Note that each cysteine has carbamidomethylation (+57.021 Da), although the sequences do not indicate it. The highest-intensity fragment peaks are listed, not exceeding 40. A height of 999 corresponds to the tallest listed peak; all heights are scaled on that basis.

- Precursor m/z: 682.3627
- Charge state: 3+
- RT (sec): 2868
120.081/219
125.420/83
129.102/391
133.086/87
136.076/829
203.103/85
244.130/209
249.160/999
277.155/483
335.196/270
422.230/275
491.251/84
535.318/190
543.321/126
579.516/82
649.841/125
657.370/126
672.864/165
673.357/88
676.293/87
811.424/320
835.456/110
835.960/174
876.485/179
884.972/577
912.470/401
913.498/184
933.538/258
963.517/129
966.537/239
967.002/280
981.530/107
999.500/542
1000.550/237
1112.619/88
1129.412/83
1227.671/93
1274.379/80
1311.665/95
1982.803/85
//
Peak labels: y3 +STK = 335.196, y4 +S = 422.230, y5 +I = 535.318, y7 +EF = 811.424, y8 +T = 912.470, y9 +S = 999.500, y16^2 = 884.972, b2 +LY = 277.155, b4 +VD = 491.251, y1-18 = 129.102, y4-17^2 = 203.103, b12-18^2 = 673.357, a2 = 249.160, int DK = 244.130, immonium F = 120.081, immonium Y = 136.076
Peptide call: LYVDKSLNLSTEFISSTK
Chance of being right: 90%
Other candidates: none close
Mods: none
Molecular formula: C92H149N21O31
Theoretical neutral mass: 2044.0728 Da
Share of listed intensity explained: 64%
Backbone bonds with an ion: 8 of 17
From protein: Serpin B5 (SERPINB5, P36952)
Residues: 92-109
Protein's organism: Homo sapiens
Neutral mass: 2044.066 Da

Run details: The sample was prepared from Homo sapiens. Digestion of the proteins employed trypsin. Fragmented by HCD.